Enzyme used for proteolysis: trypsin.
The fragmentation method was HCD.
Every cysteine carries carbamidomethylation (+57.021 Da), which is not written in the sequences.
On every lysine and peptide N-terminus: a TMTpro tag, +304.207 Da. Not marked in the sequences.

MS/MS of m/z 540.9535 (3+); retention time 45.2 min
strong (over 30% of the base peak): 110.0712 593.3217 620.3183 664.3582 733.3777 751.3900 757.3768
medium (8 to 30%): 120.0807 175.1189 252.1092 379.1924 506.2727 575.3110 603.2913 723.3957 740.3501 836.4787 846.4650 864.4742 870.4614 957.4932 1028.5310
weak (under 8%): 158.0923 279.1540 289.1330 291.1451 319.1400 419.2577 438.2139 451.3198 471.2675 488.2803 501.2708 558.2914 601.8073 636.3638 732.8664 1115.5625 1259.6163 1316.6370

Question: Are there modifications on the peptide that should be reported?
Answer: No, there is none to report.

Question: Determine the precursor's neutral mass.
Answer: The expression (m/z − 1.00728) × 3 evaluates to 1619.839 Da.

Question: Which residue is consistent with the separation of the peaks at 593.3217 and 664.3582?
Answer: A residue mass of 71.0371, that of alanine (A), matches the observed gap of 71.0365.

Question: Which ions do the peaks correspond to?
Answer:
110.0712	Imm-H
158.0923	y1-NH3
175.1189	y1
252.1092	HN internal
289.1330	y2-NH3
379.1924	y6++
419.2577	b2
488.2803	b3-H2O
501.2708	b8++
506.2727	y4
558.2914	b9++
575.3110	b4-H2O
593.3217	b4
601.8073	b10++
603.2913	y5-NH3
620.3183	y5
636.3638	a5
664.3582	b5
723.3957	a6
733.3777	b6-H2O
740.3501	y6-NH3
751.3900	b6
757.3768	y6
836.4787	a7
846.4650	b7-H2O
864.4742	b7
870.4614	y7
957.4932	y8
1028.5310	y9
1259.6163	y12

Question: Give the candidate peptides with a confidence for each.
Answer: GGSSASLHNSLMR
Estimated confidence: 99%

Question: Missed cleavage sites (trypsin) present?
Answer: None present.

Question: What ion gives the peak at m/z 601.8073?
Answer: m/z 601.8073 represents b10++, namely the first 10 residues (GGSSASLHNS), charge 2+.